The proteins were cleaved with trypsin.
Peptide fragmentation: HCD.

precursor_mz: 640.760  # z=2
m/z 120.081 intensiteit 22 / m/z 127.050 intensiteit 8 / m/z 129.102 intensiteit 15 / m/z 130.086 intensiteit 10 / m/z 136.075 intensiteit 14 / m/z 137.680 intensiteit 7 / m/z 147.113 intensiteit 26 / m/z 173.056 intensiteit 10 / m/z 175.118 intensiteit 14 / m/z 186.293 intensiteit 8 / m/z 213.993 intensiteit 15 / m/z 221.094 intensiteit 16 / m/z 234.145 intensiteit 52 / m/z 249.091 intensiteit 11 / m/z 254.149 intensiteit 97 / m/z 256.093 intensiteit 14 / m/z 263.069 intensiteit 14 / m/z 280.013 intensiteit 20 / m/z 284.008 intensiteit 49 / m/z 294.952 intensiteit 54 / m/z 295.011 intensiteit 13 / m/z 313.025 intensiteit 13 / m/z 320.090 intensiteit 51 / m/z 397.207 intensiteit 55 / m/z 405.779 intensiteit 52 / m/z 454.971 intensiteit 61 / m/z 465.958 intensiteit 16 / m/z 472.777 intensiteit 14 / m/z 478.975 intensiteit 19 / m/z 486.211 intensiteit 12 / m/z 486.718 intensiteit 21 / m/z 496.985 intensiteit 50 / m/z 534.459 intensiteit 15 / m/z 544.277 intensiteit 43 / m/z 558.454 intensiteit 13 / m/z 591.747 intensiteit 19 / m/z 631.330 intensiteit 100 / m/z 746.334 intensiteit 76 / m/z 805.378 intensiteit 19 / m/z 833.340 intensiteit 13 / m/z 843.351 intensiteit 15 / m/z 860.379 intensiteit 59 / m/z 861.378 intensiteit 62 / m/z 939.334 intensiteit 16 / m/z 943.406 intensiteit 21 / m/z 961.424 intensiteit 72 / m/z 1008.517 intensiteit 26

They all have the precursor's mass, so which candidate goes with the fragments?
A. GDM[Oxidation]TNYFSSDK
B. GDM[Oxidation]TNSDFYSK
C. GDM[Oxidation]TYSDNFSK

(B)
b and y ions that find a matching peak: 6 for A, 9 for B and 6 for C.

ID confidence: 99%
Peak identities: 746.33 (y6), 961.42 (y8), 861.38 (y7 iso1), 860.38 (y7), 397.21 (y3), 234.15 (y2), 320.09 (b3), 544.28 (y4), 147.11 (y1), 120.08 (F immonium), 943.41 (y8-H2O), 843.35 (y7-NH3), 129.10 (y1-H2O), 256.09 (b3-CH4SO), 136.08 (Y immonium), 173.06 (b2), 130.09 (y1-NH3)